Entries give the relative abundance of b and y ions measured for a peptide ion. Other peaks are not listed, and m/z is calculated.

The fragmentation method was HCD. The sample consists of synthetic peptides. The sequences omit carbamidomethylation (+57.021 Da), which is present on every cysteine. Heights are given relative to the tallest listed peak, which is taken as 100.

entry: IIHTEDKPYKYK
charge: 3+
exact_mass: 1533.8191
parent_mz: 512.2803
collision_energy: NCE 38
mz: [147.113, 227.175, 310.176, 349.697, 364.234, 413.745, 438.271, 465.282, 471.258, 535.779, 586.303, 594.325, 601.334, 654.833, 698.387, 709.352, 711.375, 826.482, 837.446, 941.509, 1070.552, 1171.599]
ab: [42, 15, 95, 55, 50, 10, 36, 7, 7, 2, 30, 2, 37, 46, 100, 9, 5, 16, 3, 10, 11, 24]
label: ["y1", "b2", "y2", "y5++", "b3", "y6++", "y3", "b4", "y7++", "y8++", "y9++", "b5", "y4", "y10++", "y5", "b6", "y11++", "y6", "b7", "y7", "y8", "y9"]

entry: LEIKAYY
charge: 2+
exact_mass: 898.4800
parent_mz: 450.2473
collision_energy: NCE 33
mz: [182.081, 243.134, 345.145, 356.218, 416.182, 544.277, 555.350, 657.361, 718.413, 786.403]
ab: [91, 100, 35, 7, 7, 76, 24, 91, 12, 32]
label: ["y1", "b2", "y2", "b3", "y3", "y4", "b5", "y5", "b6", "y6"]

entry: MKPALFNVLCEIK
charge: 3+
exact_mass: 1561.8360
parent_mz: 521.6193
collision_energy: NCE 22
mz: [147.113, 260.143, 260.197, 331.681, 344.696, 381.215, 389.239, 401.718, 428.233, 438.236, 451.252, 507.794, 511.771, 541.317, 549.270, 652.358, 662.354, 688.385, 716.405, 761.423, 802.428, 875.466, 901.496]
ab: [7, 16, 8, 17, 7, 11, 4, 23, 2, 9, 24, 3, 5, 10, 60, 38, 100, 11, 11, 26, 27, 25, 13]
label: ["y1", "b2", "y2", "y5++", "b6++", "y6++", "y3", "b7++", "b4", "y7++", "b8++", "b9++", "y8++", "b5", "y4", "y11++", "y5", "b6", "y12++", "y6", "b7", "y7", "b8"]

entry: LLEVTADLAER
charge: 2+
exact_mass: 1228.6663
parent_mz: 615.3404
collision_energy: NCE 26
mz: [175.119, 227.175, 304.162, 356.218, 375.199, 388.201, 437.735, 455.286, 488.283, 502.256, 556.334, 558.798, 603.310, 627.371, 674.347, 742.398, 775.394, 874.463, 1003.505, 1116.589]
ab: [4, 68, 4, 49, 9, 5, 2, 11, 11, 3, 4, 4, 22, 1, 38, 1, 100, 58, 98, 7]
label: ["y1", "b2", "y2", "b3", "y3", "y7++", "y8++", "b4", "y4", "y9++", "b5", "y10++", "y5", "b6", "y6", "b7", "y7", "y8", "y9", "y10"]

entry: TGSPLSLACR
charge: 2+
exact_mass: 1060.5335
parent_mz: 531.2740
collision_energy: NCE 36
mz: [159.076, 175.119, 246.108, 335.150, 406.187, 408.723, 519.271, 606.303, 719.387, 816.440, 903.472, 960.493]
ab: [22, 6, 7, 4, 16, 17, 17, 100, 38, 46, 5, 4]
label: ["b2", "y1", "b3", "y2", "y3", "y7++", "y4", "y5", "y6", "y7", "y8", "y9"]

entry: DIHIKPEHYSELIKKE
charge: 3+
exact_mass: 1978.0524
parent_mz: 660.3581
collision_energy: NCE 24
mz: [276.155, 366.177, 485.759, 567.291, 750.906, 807.448]
ab: [50, 50, 50, 100, 50, 50]
label: ["y2", "b3", "b8++", "b9++", "y12++", "y13++"]

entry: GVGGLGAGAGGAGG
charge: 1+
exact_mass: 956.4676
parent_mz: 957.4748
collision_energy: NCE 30
mz: [133.061, 204.098, 261.119, 318.141, 384.224, 389.178, 441.246, 446.199, 512.283, 517.237, 569.304, 574.258, 640.341, 687.342, 697.363, 744.363, 754.384, 801.385, 825.421, 882.443]
ab: [6, 10, 9, 29, 11, 20, 10, 93, 29, 46, 23, 100, 37, 24, 25, 14, 22, 36, 33, 6]
label: ["y2", "y3", "y4", "y5", "b5", "y6", "b6", "y7", "b7", "y8", "b8", "y9", "b9", "y10", "b10", "y11", "b11", "y12", "b12", "b13"]